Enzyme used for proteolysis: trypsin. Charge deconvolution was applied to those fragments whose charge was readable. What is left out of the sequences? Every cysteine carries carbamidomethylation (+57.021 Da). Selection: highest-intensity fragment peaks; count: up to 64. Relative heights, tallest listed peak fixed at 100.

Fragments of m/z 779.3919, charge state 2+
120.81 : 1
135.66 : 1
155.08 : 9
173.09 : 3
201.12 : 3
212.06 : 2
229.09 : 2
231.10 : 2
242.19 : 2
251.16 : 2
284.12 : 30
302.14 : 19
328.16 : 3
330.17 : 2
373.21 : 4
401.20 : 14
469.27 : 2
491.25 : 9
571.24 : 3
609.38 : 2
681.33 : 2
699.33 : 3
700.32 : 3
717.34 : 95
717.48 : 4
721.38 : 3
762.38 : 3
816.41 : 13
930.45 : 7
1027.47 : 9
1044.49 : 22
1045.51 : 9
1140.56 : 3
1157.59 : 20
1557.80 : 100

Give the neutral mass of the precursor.
The expression (m/z − 1.00728) × 2 evaluates to 1556.769 Da.

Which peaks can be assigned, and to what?
491.25: y4
717.34: y6 +PE
816.41: y7 +V
930.45: y8 +N
1044.49: y9 +N
1157.59: y10 +I
173.09: b2 +AT
302.14: b3 +E
401.20: b4 +V
699.33: y6-H2O
700.32: y6-NH3
1027.47: y9-NH3
1140.56: y10-NH3
155.08: b2-H2O
284.12: b3-H2O
373.21: a4
229.09: int(NN)
231.10: int(TE)
328.16: int(NNV)
330.17: int(TEV)

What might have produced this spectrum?
ATEVINNVPENTEK (99%)

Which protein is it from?
Failed axon connections (LOC118279826, A0A9R0ESB1, Spodoptera frugiperda), residues 2 to 15; the same sequence is also encoded elsewhere (other genes: 2).

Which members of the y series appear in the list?
y4, y6, y7, y8, y9 and y10.